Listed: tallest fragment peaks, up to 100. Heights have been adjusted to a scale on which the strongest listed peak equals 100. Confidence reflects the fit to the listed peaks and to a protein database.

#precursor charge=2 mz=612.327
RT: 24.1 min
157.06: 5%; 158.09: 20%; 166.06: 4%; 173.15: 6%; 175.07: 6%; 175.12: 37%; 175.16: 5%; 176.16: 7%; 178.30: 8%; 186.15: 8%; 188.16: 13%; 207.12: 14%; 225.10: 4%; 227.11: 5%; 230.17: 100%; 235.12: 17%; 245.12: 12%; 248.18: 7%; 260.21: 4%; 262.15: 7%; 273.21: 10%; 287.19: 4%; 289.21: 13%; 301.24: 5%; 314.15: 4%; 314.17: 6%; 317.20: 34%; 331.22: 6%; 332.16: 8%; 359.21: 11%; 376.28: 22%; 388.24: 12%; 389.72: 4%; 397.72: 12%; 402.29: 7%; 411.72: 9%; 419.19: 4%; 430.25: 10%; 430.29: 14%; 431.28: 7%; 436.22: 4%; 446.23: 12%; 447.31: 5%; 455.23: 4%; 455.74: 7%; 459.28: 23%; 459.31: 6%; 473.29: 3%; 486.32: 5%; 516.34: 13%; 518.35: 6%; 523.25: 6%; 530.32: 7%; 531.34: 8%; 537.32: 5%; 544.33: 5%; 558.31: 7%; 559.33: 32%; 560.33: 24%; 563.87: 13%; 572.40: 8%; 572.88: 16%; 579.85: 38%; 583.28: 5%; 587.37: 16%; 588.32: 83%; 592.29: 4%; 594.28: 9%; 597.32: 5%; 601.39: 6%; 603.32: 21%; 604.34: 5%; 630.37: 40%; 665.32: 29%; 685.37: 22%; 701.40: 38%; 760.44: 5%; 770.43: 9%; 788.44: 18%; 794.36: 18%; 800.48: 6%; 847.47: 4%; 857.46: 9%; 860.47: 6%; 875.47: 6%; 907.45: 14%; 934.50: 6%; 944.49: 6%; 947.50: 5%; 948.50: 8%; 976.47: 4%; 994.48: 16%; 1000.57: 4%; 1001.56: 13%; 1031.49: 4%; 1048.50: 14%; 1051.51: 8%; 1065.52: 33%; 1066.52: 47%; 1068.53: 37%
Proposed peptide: [+229.1629]-SLEAASSSSR - high, 99%
Mods: a TMT 6/10/11-plex tag on the N-terminus
Backbone bonds with an ion: 9 of 9
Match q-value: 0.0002
Precursor neutral mass: 1222.639 Da
Stretches of unproven order: none
Identified fragments: cleaved tag (230.17), b4 (630.37), b5 (701.40), y1 (175.12), b1 (317.20), b3 (559.33), y7 (665.32), prec-H2O^2 (603.32), y1-NH3 (158.09), b6 (788.44), y8 (794.36), y9 (907.45), b2 (430.29), a1 (289.21), y2-NH3 (245.12), y6 (594.28), b6-H2O (770.43), b7-H2O (857.46), a3 (531.34), y3-NH3 (332.16), y2 (262.15), a2 (402.29), b7 (875.47), y5 (523.25), b8-H2O (944.49), int LEA (314.17), a6 (760.44), a7 (847.47), y4 (436.22), y4-NH3 (419.19)

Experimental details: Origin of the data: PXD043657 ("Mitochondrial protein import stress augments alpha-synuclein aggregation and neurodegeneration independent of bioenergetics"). Species of origin: Mus musculus. Sample details: material: spinal cord, Triton X-100 insoluble fraction; extract: 0.5% Triton X-100 insoluble fraction. Protease used: trypsin. The spectra were recorded on Orbitrap Fusion Lumos.